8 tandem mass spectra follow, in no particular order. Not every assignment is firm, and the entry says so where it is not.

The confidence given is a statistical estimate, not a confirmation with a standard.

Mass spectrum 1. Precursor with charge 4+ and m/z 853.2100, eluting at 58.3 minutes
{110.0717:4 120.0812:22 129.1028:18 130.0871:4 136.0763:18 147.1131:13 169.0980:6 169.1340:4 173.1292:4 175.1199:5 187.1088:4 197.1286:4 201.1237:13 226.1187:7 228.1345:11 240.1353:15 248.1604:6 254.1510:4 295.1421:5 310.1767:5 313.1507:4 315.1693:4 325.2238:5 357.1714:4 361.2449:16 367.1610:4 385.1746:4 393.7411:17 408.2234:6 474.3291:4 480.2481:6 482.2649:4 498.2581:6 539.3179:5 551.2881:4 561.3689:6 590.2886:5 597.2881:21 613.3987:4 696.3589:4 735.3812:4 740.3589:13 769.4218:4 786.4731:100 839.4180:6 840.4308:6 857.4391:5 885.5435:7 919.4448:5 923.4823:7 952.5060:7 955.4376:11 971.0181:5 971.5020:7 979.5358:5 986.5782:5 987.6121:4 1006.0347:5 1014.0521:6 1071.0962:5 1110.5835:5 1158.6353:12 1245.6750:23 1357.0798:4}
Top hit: EATTLANGVLASLNLPAAIEDVSGDTVPQSILTK selected as M+1
P(correct): 90%
Order not shown by the fragments: E1-V9, L10-L15, P16-V22, G24-T26, P28-S30
Peaks accounted for: y1-H2O (129.1028), y1-NH3 (130.0871), y1 (147.1131), internal PA (169.0980), internal VP-CO (169.1340), internal SL-CO (173.1292), internal VS (187.1088), internal VP (197.1286), internal SL (201.1237), internal PQ (226.1187), internal LN (228.1345), internal PAA (240.1353), y2 (248.1604), internal PQS-H2O (295.1421), internal PQS (313.1507), internal SLN (315.1693), y3 (361.2449), b4-H2O (385.1746), y7++ (393.7411), y4 (474.3291), internal PAAIE (482.2649), b5-H2O (498.2581), internal PQSIL (539.3179), internal PAAIED (597.2881), b8-H2O (740.3589), y7 (786.4731), b9 (857.4391), y8 (885.5435), b10-H2O (952.5060), y19++ (971.0181), b12-H2O (1110.5835), y11 (1158.6353), y12 (1245.6750)

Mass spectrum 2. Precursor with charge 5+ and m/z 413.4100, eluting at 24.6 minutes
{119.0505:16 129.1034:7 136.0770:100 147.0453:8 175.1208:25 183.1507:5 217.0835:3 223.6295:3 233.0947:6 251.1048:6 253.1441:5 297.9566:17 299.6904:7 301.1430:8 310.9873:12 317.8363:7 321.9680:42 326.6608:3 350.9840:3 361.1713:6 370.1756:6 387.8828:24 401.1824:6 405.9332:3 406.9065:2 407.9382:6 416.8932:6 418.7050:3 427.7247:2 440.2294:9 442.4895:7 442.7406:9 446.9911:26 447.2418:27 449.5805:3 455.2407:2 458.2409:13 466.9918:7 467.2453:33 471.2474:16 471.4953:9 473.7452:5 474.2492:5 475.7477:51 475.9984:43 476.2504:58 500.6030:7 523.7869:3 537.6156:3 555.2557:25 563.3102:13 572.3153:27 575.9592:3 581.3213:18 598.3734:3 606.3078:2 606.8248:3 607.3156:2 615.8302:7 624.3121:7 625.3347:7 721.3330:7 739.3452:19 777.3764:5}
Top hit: YDERPGPSPLPHRDRDR
P(correct): 90%
Order not shown by the fragments: Y1-R4, P5-P7, P9-L10, H12-D14, R15-D16
Peaks accounted for: imm Y (136.0770), y1 (175.1208), y3++ (223.6295), a2 (251.1048), y7+++ (317.8363), y9+++ (387.8828), internal DER (401.1824), y10+++ (416.8932), y6++ (427.7247), internal ERPG (440.2294), y7-H2O++ (467.2453), y7++ (476.2504), y13+++ (500.6030), y8-H2O++ (523.7869), y9-H2O++ (572.3153), y9++ (581.3213), y10-H2O++ (615.8302), internal PHRDRD (777.3764)

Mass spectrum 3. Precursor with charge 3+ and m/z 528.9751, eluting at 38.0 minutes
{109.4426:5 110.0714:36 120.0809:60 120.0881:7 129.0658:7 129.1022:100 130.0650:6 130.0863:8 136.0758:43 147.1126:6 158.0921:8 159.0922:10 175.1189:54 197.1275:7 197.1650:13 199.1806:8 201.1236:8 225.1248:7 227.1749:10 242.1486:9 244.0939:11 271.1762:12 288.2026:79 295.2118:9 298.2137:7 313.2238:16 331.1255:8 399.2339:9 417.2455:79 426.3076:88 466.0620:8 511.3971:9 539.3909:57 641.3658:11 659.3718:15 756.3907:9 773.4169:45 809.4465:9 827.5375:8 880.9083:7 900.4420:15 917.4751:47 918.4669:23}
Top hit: KALLLQGSNEIEIR selected as M+1
P(correct): 90%
Order not shown by the fragments: K1-L3, G7-S8, E10-I11
Peaks accounted for: y1-NH3 (158.0921), y1 (175.1189), internal LL-CO (199.1806), internal LL (227.1749), internal LQ (242.1486), internal NE (244.0939), y2-NH3 (271.1762), y2 (288.2026), b3-H2O (295.2118), internal ALL (298.2137), b3 (313.2238), internal SNE (331.1255), y3-H2O (399.2339), y3 (417.2455), b4 (426.3076), a5 (511.3971), b5 (539.3909), y5-H2O (641.3658), y5 (659.3718), y6-NH3 (756.3907), y6 (773.4169), y8-NH3 (900.4420), y8 (917.4751)

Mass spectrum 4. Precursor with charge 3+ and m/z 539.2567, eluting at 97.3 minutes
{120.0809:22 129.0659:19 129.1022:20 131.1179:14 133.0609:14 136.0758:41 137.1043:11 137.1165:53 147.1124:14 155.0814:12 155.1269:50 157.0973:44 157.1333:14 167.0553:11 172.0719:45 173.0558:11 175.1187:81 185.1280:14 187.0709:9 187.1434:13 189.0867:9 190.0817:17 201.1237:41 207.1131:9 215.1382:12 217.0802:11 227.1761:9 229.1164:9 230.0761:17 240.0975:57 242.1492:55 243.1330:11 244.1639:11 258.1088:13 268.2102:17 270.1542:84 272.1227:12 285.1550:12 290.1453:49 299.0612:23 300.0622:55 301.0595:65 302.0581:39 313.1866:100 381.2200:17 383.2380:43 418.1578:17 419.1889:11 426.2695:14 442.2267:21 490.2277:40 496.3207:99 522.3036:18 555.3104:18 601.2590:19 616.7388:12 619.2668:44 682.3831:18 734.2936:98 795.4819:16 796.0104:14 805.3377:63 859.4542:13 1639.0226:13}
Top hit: IQALQ(+0.98)QQADEAEDR
P(correct): 60%
Alternatives: IQALQQQ(+0.98)ADEAEDR (30%); IQALQQ(+0.98)QADEAEDR (5%)
Too few site-determining ions to place the modification firmly.
Peaks accounted for (best match): y1 (175.1187), b2 (242.1492), y2 (290.1453), b3 (313.1866), y3 (419.1889), b4 (426.2695), internal QALQ(+0.98) (442.2267), y4 (490.2277), b5 (555.3104), y5-H2O (601.2590), y5 (619.2668), y6 (734.2936), y7 (805.3377)

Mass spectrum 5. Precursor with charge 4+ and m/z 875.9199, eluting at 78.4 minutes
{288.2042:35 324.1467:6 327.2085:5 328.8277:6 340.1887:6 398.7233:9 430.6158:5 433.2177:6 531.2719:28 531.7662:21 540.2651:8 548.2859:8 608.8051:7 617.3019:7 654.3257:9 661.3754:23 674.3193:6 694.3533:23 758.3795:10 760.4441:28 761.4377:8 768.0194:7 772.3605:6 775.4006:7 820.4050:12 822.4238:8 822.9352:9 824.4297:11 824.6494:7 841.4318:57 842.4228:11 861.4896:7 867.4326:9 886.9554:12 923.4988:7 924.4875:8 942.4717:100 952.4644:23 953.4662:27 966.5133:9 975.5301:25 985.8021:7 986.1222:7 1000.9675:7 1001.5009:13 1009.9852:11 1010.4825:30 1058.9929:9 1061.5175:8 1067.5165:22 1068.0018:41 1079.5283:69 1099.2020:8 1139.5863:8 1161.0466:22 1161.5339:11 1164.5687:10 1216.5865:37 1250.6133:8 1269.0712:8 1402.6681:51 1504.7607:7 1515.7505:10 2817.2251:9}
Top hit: (+43.01)-YPIEHGIITNWDDMEKIWHHTFYNELR
P(correct): 99%
Order not shown by the fragments: Y1-E4, H5-I8, T9-D12, Y23-E25, L26-R27
Peaks accounted for: y2 (288.2042), internal WH (324.1467), internal PIE (340.1887), y8-H2O++ (531.2719), y8++ (540.2651), y9++ (608.8051), y5 (694.3533), y11++ (758.3795), y12++ (822.4238), y6 (841.4318), y13++ (886.9554), y7 (942.4717), y14++ (952.4644), b8 (966.5133), y23+++ (985.8021), y15-H2O++ (1000.9675), y15++ (1009.9852), y16-NH3++ (1058.9929), y8-H2O (1061.5175), y8 (1079.5283), b10-NH3 (1164.5687), y9 (1216.5865), y10 (1402.6681), y11 (1515.7505)

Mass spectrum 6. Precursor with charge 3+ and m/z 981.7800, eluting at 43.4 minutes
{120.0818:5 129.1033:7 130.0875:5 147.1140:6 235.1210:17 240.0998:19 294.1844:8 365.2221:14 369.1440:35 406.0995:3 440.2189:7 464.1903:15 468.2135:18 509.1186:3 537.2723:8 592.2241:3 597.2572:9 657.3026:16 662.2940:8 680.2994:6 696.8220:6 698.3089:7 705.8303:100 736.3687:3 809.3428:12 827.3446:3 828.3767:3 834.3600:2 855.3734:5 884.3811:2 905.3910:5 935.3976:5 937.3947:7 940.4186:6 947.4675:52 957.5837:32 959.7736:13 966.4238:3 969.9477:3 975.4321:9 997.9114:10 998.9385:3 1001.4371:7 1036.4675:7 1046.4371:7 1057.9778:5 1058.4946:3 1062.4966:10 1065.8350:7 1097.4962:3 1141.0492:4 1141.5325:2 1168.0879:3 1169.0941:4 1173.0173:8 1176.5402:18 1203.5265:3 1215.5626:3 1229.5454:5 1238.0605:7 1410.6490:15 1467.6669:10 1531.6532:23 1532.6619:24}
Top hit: QQEVETELKM(+15.99)WDPHNDPNAQGDAFK
P(correct): 90%
Order not shown by the fragments: Q1-D12, P17-N18, A19-Q20, G21-D22
Peaks accounted for: imm F (120.0818), y1-H2O (129.1033), y1-NH3 (130.0875), y1 (147.1140), internal PH (235.1210), b2-NH3 (240.0998), y2 (294.1844), y3 (365.2221), b3-NH3 (369.1440), internal DPHN (464.1903), b4-NH3 (468.2135), y5 (537.2723), b5-NH3 (597.2572), y12++ (657.3026), y13-H2O++ (696.8220), b6-NH3 (698.3089), y13++ (705.8303), y7 (736.3687), b7-NH3 (827.3446), y9 (947.4675), y10 (1062.4966), y11 (1176.5402), b10-NH3 (1215.5626), y13 (1410.6490)

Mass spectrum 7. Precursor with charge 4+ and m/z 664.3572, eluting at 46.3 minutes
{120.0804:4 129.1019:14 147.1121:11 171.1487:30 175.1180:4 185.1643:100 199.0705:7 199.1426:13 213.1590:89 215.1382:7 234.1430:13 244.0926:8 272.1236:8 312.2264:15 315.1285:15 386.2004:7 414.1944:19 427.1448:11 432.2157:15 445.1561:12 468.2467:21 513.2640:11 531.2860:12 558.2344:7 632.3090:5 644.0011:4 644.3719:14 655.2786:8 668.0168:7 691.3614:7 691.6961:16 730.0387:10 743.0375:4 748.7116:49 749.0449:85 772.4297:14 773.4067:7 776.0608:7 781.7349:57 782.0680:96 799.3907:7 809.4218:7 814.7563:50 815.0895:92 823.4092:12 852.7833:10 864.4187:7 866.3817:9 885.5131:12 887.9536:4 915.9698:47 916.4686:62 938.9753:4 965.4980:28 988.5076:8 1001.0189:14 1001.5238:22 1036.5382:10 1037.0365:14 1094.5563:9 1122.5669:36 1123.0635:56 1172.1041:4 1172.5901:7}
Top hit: VLVVGDAAVGKTSLVQRYSQDSFSK
P(correct): 90%
Order not shown by the fragments: V1-L2, G5-D6, G10-K11, T12-D21, S22-F23
Peaks accounted for: imm F (120.0804), y1-H2O (129.1019), y1 (147.1121), internal VV-CO (171.1487), a2 (185.1643), internal VV (199.1426), b2 (213.1590), y2 (234.1430), internal QD (244.0926), internal VGD (272.1236), b3 (312.2264), internal GDAA (315.1285), y4 (468.2467), y17+++ (644.0011), y19+++ (691.3614), y19+++ 13C (691.6961), y21+++ (748.7116), y21+++ 13C (749.0449), y22+++ (781.7349), y22+++ 13C (782.0680), y23+++ (814.7563), y23+++ 13C (815.0895), y14++ (823.4092), y16++ (915.9698), y16++ 13C (916.4686), y17++ (965.4980), y18++ (1001.0189), y18++ 13C (1001.5238), y19++ (1036.5382), y19++ 13C (1037.0365), y21++ (1122.5669), y21++ 13C (1123.0635), y22++ (1172.1041)

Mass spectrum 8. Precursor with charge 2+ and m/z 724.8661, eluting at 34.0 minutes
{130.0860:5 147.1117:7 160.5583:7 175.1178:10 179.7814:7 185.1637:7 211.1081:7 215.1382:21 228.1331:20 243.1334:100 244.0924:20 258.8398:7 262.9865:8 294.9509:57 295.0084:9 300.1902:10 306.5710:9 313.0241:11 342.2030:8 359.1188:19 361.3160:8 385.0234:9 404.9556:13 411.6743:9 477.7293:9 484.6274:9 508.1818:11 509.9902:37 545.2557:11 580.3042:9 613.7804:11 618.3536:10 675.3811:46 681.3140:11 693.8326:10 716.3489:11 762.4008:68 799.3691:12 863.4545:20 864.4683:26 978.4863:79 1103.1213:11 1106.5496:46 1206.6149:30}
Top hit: IEVQDTSGGTTALR selected as M+1
P(correct): 90%
Order not shown by the fragments: I1-E2, G9-L13
Peaks accounted for: y1 (175.1178), a2 (215.1382), internal VQ (228.1331), b2 (243.1334), internal QD (244.0924), b3 (342.2030), y11-NH3++ (545.2557), y6 (618.3536), y7 (675.3811), y8 (762.4008), y9 (863.4545), y10 (978.4863), y11 (1106.5496)

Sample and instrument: Organism(s): Homo sapiens. Digested with trypsin. Fragmented using HCD.